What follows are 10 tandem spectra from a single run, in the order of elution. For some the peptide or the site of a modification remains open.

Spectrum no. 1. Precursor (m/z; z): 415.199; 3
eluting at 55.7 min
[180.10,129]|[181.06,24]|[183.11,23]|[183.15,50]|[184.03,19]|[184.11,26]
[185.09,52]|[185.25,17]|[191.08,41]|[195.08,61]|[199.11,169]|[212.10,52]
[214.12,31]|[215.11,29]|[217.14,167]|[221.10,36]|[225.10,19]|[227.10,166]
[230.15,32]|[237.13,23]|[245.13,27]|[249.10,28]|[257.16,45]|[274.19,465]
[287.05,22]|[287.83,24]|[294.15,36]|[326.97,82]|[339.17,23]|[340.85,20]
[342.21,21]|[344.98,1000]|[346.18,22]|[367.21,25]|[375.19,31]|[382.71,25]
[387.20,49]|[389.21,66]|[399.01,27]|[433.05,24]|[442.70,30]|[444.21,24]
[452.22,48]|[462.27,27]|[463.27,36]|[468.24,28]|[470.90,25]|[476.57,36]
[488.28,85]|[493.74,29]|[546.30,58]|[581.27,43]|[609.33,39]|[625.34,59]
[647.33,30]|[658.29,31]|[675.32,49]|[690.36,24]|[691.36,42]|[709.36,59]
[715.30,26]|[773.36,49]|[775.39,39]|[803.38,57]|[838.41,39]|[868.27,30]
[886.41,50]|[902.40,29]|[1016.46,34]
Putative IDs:
  LMPEVNEHM[Oxidation]K, 0.90
Chemical formula: C52H86N14O17S2; Monoisotopic mass: 1242.5737 Da; Share of listed intensity explained: 11%; Measured neutral mass: 1242.575 Da; Stretches of unproven order: L1-M2, V5-H8, M9-K10
Fragment annotation: 217.14 [a2]; 230.15 [y2-CH4SO]; 245.13 [b2]; 294.15 [y2]; 367.21 [y3-CH4SO]; 442.70 [y7-H2O 2+]; 709.36 [y6-CH4SO]; 773.36 [y6]; 838.41 [y7-CH4SO]; 902.40 [y7]

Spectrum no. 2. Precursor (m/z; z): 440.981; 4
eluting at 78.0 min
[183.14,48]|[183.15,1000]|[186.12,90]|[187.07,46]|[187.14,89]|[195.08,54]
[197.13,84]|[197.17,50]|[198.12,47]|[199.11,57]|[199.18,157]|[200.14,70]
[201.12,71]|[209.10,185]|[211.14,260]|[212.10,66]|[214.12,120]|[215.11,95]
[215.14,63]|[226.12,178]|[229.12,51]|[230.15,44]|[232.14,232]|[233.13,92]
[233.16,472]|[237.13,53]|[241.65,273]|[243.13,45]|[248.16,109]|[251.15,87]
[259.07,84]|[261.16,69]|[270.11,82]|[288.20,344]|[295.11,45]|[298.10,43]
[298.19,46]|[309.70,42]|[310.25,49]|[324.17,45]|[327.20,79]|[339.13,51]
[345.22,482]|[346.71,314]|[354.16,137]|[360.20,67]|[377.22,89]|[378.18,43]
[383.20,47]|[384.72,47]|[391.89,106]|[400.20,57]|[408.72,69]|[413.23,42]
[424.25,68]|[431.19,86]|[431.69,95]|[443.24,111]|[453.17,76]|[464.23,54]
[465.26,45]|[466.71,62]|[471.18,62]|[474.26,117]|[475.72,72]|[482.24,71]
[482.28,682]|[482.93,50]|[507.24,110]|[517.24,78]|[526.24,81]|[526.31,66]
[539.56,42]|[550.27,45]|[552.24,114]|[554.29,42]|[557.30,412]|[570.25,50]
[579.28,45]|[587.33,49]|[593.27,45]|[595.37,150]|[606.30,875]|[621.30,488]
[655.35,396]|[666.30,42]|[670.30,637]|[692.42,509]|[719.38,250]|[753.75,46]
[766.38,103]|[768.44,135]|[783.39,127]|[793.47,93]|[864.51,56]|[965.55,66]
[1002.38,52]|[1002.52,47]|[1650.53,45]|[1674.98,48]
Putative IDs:
  QGESSVHATATPLHLGR, 0.99
Chemical formula: C74H121N25O25; Monoisotopic mass: 1759.8965 Da; Share of listed intensity explained: 28%; Measured neutral mass: 1759.895 Da; Stretches of unproven order: Q1-E3, S4-V6, H7-A8, G16-R17
Fragment annotation: 215.11 [y2-NH3]; 232.14 [y2]; 233.13 [y4-NH3 2+]; 241.65 [y4 2+]; 298.10 [b3-NH3]; 298.19 [y5 2+]; 324.17 [int. SVH]; 345.22 [y3]; 346.71 [y6 2+]; 354.16 [b7-H2O 2+]; 391.89 [y11 3+]; 465.26 [y4-NH3]; 471.18 [b5-H2O]; 475.72 [b10-H2O 2+]; 482.28 [y4]; 482.93 [y14 3+]; 526.24 [b11-H2O 2+]; 570.25 [b6-H2O]; 587.33 [y11 2+]; 595.37 [y5]; 692.42 [y6]; 793.47 [y7]; 864.51 [y8]; 965.55 [y9]

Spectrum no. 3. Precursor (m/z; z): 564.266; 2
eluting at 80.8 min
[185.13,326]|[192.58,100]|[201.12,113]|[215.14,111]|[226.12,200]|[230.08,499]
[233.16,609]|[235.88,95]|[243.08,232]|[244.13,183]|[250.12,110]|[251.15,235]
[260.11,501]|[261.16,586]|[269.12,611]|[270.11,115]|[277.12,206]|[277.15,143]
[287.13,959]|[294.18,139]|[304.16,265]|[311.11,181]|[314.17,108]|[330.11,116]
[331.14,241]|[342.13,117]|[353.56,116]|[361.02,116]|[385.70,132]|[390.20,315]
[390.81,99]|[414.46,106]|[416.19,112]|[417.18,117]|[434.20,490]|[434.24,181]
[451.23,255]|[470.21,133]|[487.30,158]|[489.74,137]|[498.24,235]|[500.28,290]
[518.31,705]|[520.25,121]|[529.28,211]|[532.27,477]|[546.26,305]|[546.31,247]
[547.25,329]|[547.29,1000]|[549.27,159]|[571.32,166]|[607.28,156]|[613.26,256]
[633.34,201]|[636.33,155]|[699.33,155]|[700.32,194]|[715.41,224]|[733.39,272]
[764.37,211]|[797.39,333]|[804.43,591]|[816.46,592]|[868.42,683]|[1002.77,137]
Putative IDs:
  MQAALDGM[Oxidation]FK, 0.99
Chemical formula: C48H78N12O15S2; Monoisotopic mass: 1126.5151 Da; Share of listed intensity explained: 25%; Measured neutral mass: 1126.517 Da; Stretches of unproven order: M1-Q2, A4-L5, G7-M8, F9-K10
Fragment annotation: 243.08 [b2-NH3]; 260.11 [b2]; 277.15 [y2-NH3]; 294.18 [y2]; 331.14 [b3]; 434.24 [y4-CH4SO]; 489.74 [y9-H2O 2+]; 498.24 [y4]; 532.27 [parent-CH4SO 2+]; 549.27 [y5-CH4SO]; 613.26 [y5]; 733.39 [y7-CH4SO]; 797.39 [y7]; 804.43 [y8-CH4SO]; 868.42 [y8]

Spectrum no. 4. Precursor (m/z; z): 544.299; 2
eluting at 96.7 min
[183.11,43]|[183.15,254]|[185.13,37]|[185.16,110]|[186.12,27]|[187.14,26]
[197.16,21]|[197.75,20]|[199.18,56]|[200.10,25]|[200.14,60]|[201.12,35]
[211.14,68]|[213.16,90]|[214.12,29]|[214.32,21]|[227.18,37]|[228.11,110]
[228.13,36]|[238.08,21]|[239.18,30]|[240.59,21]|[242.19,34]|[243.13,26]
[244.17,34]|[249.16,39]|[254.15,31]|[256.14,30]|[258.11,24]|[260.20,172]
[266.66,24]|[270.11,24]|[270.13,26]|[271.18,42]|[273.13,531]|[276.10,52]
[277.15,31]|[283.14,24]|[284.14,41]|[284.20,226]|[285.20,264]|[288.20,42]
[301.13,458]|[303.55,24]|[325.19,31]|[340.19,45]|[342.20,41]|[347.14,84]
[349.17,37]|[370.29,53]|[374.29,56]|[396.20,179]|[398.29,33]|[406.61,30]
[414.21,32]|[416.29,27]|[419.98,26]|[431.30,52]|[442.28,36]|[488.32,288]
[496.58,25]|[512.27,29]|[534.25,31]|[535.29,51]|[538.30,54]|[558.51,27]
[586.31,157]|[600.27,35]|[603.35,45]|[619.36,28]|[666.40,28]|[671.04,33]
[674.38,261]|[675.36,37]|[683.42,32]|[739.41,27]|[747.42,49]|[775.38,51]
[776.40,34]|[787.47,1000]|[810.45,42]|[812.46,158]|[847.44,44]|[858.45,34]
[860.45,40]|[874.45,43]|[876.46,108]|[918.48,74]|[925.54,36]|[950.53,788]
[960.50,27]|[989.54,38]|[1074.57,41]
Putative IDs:
  HYLADTVLR, 0.99
Chemical formula: C49H78N14O14; Monoisotopic mass: 1086.5822 Da; Share of listed intensity explained: 54%; Measured neutral mass: 1086.583 Da; Stretches of unproven order: T6-V7, L8-R9
Fragment annotation: 183.11 [int. TV-H2O]; 185.13 [int. LA]; 185.16 [int. VL-CO]; 201.12 [int. TV]; 213.16 [int. VL]; 249.16 [int. YL-CO]; 271.18 [y2-NH3]; 273.13 [a2]; 277.15 [int. YL]; 288.20 [y2]; 301.13 [b2]; 396.20 [b3-H2O]; 414.21 [b3]; 488.32 [y4]; 535.29 [parent-H2O 2+]; 586.31 [y5-NH3]; 600.27 [b5]; 603.35 [y5]; 674.38 [y6]; 787.47 [y7]; 950.53 [y8]
Probable second peptide in the scan: M[Oxidation]QAIPGVAATHYISR [z=3] - 276.10 [b2]; 347.14 [b3]; 538.30 [y4]; 675.36 [y5]; 776.40 [y6]; 847.44 [y7]; 918.48 [y8]; 1074.57 [y10]

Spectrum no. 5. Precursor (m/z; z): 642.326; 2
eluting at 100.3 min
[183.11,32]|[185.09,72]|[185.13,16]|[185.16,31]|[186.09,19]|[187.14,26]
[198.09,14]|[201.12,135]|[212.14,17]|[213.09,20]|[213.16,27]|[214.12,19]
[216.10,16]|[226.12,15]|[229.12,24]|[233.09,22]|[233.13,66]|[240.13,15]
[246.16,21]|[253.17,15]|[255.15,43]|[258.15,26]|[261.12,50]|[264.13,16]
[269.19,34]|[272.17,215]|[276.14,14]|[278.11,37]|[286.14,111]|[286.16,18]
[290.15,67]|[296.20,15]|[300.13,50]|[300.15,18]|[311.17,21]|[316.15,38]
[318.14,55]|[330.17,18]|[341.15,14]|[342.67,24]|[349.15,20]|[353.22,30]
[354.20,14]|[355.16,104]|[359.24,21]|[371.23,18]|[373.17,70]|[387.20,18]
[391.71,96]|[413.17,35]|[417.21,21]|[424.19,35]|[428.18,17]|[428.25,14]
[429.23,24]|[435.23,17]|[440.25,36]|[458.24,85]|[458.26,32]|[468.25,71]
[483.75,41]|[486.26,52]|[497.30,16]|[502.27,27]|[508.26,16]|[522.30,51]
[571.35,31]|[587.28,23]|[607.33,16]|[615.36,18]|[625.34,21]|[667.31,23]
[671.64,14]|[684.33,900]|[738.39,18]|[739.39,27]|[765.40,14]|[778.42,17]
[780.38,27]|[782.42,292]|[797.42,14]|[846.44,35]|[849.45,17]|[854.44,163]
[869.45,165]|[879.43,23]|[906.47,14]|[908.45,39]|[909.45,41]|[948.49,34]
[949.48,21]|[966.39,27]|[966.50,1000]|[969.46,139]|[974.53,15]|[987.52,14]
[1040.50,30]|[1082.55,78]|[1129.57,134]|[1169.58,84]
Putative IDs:
  GPYPSPYYLAR, 0.99
Chemical formula: C62H86N14O16; Monoisotopic mass: 1282.6346 Da; Share of listed intensity explained: 35%; Measured neutral mass: 1282.637 Da; Stretches of unproven order: G1-P2, P6-Y7, A10-R11
Fragment annotation: 246.16 [y2]; 290.15 [a3]; 300.13 [b3-H2O]; 318.14 [b3]; 359.24 [y3]; 391.71 [y6 2+]; 424.19 [int. PYY]; 435.23 [y7 2+]; 483.75 [y8 2+]; 522.30 [y4]; 782.42 [y6]; 869.45 [y7]; 948.49 [y8-H2O]; 949.48 [y8-NH3]; 966.50 [y8]; 1129.57 [y9]

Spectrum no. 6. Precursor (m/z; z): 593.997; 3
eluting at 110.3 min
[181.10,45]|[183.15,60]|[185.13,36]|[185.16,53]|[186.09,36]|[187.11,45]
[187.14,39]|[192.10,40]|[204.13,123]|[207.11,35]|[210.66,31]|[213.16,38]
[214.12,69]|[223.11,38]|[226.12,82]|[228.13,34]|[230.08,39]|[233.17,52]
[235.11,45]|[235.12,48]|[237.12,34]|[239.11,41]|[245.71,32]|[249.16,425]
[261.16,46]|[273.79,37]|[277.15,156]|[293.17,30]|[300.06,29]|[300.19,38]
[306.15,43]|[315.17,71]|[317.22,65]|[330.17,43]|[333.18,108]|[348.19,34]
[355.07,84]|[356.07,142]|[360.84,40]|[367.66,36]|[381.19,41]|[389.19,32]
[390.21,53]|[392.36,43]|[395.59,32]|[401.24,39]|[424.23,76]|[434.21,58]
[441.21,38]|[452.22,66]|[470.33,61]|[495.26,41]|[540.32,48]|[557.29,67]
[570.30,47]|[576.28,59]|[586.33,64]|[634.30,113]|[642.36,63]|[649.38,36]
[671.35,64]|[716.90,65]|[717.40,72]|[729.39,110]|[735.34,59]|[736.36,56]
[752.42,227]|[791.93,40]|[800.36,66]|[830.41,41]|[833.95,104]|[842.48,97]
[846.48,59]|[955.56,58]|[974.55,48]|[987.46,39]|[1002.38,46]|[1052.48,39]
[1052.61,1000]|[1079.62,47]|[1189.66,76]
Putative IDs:
  IYAAATHPILSGPAIER, 0.99
Chemical formula: C81H130N22O23; Monoisotopic mass: 1778.9679 Da; Share of listed intensity explained: 51%; Measured neutral mass: 1778.969 Da; Stretches of unproven order: A4-T6, P13-R17
Fragment annotation: 185.13 [int. AI]; 207.11 [int. YA-CO]; 214.12 [int. AAA]; 226.12 [int. GPA]; 235.11 [int. YA]; 235.12 [int. HP]; 239.11 [int. TH]; 249.16 [a2]; 277.15 [b2]; 293.17 [y5 2+]; 315.17 [int. AAAT]; 348.19 [b3]; 381.19 [int. AATH]; 586.33 [y11-H2O 2+]; 642.36 [y6]; 716.90 [y14 2+]; 717.40 [y14 2+ M+1]; 729.39 [y7]; 752.42 [y15 2+]; 833.95 [y16 2+]; 842.48 [y8]; 955.56 [y9]; 1052.61 [y10]; 1189.66 [y11]

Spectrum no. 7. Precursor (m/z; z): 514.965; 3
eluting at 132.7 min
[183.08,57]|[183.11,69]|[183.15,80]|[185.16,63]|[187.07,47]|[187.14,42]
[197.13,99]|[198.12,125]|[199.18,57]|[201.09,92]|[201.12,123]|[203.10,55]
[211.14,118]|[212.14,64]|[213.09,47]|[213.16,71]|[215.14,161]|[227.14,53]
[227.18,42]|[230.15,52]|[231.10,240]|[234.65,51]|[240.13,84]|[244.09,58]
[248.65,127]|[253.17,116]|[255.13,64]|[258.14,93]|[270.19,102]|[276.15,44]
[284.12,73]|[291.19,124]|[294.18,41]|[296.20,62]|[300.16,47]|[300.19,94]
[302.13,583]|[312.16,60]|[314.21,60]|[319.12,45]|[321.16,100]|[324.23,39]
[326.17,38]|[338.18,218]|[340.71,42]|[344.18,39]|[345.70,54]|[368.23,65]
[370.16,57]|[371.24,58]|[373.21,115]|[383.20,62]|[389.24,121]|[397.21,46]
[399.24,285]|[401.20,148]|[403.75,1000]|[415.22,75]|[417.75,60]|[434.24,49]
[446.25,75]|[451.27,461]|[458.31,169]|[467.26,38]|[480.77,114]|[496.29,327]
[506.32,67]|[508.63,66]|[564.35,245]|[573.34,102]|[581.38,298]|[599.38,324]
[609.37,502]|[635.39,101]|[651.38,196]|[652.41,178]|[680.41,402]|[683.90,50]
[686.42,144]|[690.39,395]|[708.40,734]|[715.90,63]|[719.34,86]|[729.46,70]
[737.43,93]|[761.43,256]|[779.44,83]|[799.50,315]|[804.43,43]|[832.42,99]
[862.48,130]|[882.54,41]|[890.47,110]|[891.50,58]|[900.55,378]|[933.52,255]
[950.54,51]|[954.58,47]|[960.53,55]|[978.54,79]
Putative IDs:
  LKPEIAASVVTGMVK, 0.40
  other, 0.60
Measured neutral mass: 1541.873 Da
Fragment annotation: 234.65 [b4 2+]; 291.19 [b5 2+]; 434.24 [y4]; 446.25 [y9 2+]; 451.27 [b4-NH3]; 496.29 [b10-NH3 2+]; 564.35 [b5-NH3]; 581.38 [b5]; 635.39 [b6-NH3]; 652.41 [b6]; 690.39 [b14-NH3 2+]; 891.50 [y9]

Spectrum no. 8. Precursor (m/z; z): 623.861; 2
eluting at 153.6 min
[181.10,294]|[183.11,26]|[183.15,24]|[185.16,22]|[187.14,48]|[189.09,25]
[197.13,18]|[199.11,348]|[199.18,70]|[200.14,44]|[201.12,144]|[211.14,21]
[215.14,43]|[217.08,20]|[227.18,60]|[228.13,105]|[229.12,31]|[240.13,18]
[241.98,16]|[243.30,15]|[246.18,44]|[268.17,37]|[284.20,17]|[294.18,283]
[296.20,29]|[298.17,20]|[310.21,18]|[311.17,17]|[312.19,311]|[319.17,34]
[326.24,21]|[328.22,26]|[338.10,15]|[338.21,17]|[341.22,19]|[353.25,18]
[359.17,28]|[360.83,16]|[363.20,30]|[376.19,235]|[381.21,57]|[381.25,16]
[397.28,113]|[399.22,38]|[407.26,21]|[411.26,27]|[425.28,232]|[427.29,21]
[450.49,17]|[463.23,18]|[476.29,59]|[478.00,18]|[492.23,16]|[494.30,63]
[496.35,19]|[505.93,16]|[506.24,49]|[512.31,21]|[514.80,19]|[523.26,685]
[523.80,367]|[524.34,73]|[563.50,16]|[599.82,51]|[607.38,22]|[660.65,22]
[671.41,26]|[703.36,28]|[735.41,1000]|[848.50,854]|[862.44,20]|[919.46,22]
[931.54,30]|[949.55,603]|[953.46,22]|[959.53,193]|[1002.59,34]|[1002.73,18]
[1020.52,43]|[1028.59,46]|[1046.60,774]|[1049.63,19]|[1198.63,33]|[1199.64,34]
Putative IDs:
  SLPTLLVFGGSR, 0.99
Chemical formula: C57H95N15O16; Monoisotopic mass: 1245.7081 Da; Share of listed intensity explained: 83%; Measured neutral mass: 1245.707 Da; Stretches of unproven order: S1-L2, L6-V7, G10-R12
Fragment annotation: 181.10 [int. PT-H2O]; 183.11 [b2-H2O]; 183.15 [int. LP-CO]; 187.14 [int. TL-CO]; 197.13 [int. TL-H2O]; 199.11 [int. PT]; 199.18 [int. LL-CO]; 201.12 [b2]; 211.14 [int. LP]; 215.14 [int. TL]; 227.18 [int. LL]; 294.18 [int. LPT-H2O]; 298.17 [b3]; 310.21 [int. TLL-H2O]; 312.19 [int. LPT]; 319.17 [y3]; 326.24 [int. LLV]; 328.22 [int. TLL]; 359.17 [y4-NH3]; 376.19 [y4]; 381.21 [b4-H2O]; 399.22 [b4]; 425.28 [int. LPTL]; 427.29 [int. TLLV]; 494.30 [b5-H2O]; 506.24 [y5-NH3]; 512.31 [b5]; 514.80 [y10-H2O 2+]; 523.26 [y5]; 523.80 [y10 2+]; 524.34 [int. PTLLV]; 607.38 [b6-H2O]; 671.41 [int. PTLLVF]; 735.41 [y7]; 848.50 [y8]; 931.54 [y9-H2O]; 949.55 [y9]; 1028.59 [y10-H2O]; 1046.60 [y10]

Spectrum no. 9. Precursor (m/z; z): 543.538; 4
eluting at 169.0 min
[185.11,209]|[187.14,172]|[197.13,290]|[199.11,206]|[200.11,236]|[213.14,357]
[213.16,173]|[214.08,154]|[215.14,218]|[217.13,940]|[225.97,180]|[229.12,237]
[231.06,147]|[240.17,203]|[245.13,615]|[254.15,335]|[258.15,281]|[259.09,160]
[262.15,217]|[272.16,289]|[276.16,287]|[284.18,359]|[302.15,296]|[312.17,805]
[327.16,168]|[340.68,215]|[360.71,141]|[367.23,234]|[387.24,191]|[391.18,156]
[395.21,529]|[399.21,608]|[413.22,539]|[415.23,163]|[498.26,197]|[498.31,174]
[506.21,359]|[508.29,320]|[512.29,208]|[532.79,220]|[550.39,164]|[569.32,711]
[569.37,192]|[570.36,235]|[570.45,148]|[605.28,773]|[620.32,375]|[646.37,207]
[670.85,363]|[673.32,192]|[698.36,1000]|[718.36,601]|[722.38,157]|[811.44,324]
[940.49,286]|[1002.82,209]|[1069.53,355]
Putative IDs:
  KFADKYELPFTLLVDDEK, 0.90
Chemical formula: C102H155N21O31; Monoisotopic mass: 2170.1198 Da; Share of listed intensity explained: 19%; Measured neutral mass: 2170.123 Da; Stretches of unproven order: K1-L8, P9-F10, E17-K18
Fragment annotation: 258.15 [y2-H2O]; 276.16 [y2]; 391.18 [y3]; 498.26 [b8 2+]; 506.21 [y4]; 605.28 [y5]; 620.32 [b10 2+]; 670.85 [b11 2+]; 718.36 [y6]

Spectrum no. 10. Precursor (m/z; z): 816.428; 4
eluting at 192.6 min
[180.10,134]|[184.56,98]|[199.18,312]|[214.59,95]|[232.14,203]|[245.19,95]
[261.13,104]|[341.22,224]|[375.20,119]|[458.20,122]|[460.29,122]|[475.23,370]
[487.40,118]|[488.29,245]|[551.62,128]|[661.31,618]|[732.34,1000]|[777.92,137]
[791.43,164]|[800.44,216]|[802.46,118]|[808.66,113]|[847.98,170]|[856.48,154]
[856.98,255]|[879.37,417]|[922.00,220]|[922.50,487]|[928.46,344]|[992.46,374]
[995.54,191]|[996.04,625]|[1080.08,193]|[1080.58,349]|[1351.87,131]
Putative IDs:
  IINFIGKDNVVFHTLMFPAILM[Oxidation]AWNEGR, 0.90
Chemical formula: C152H232N38O38S2; Monoisotopic mass: 3261.6831 Da; Share of listed intensity explained: 62%; Measured neutral mass: 3261.683 Da; Stretches of unproven order: I1-N3, I5-L15, P18-I20, N25-E26, G27-R28
Fragment annotation: 199.18 [a2]; 232.14 [y2]; 261.13 [int. LM[Oxidation]]; 341.22 [b3]; 375.20 [int. INF]; 458.20 [y4-NH3]; 460.29 [a4]; 475.23 [y4]; 488.29 [b4]; 661.31 [y5]; 732.34 [y6]; 856.48 [b15 2+]; 856.98 [b15 2+ M+1]; 879.37 [y7]; 922.00 [b16 2+]; 928.46 [y8-CH4SO]; 992.46 [y8]; 995.54 [b17 2+]

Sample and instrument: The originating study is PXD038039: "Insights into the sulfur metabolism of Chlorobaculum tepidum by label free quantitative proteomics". Species of origin: Chlorobaculum tepidum TLS. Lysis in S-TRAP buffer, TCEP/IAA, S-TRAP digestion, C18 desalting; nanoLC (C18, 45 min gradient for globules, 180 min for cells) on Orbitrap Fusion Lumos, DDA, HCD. Experimental condition: material: whole cell lysate; time: 40 hours post incubation. Cleaved with trypsin. Peptides were fragmented with HCD.